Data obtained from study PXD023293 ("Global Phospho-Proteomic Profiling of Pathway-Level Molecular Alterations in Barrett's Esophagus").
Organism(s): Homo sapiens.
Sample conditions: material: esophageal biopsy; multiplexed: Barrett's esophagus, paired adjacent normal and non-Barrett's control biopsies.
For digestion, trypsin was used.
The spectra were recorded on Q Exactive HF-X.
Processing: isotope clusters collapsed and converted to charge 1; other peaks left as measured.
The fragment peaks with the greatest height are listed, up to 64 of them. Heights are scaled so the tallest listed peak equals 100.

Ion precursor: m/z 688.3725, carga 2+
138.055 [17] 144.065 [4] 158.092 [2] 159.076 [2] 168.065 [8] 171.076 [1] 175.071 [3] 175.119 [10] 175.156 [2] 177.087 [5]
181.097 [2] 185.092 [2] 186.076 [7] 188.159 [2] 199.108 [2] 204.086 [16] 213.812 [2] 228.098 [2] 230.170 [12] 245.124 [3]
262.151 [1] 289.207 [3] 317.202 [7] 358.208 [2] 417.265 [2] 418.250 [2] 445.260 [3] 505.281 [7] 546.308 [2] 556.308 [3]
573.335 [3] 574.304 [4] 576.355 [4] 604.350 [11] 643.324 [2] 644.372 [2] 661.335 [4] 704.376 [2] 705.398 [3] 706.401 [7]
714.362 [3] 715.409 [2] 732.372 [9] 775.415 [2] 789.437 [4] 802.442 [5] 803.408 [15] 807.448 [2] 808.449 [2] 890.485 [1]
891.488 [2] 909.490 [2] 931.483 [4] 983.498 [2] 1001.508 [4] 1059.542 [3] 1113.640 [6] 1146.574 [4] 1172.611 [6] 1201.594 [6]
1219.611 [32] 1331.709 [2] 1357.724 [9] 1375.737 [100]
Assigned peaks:
175.119: y1 +R
262.151: y2 +S
573.335: y5 +PTL
644.372: y6 +A
715.409: y7 +A
358.208: y7²⁺
802.442: y8 +S
931.483: y9 +E
1059.542: y10 +Q
317.202: b1 +[+229.1629]-S
445.260: b2 +Q
574.304: b3 +E
661.335: b4 +S
732.372: b5 +A
803.408: b6 +A
1001.508: b8 +PT
158.092: y1-NH3
245.124: y2-NH3
556.308: y5-NH3
643.324: b4-H2O
714.362: b5-H2O
983.498: b8-H2O
289.207: a1
417.265: a2
546.308: a3
704.376: a5
775.415: a6
1375.737: precursor
230.170: cleaved tag
Candidates, best first:
#1 [+229.1629]-SQESAAPTLSR (very high)
Formula: C54[13C]4H99N16[15N]O21; Precursor error: -0.1 ppm; Bond coverage: 9 of 10; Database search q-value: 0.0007; Protein match: Mucin-5AC (MUC5AC, P98088); Position in protein: 125-135; Measured neutral mass: 1374.730 Da; Order not shown by the fragments: P7-T8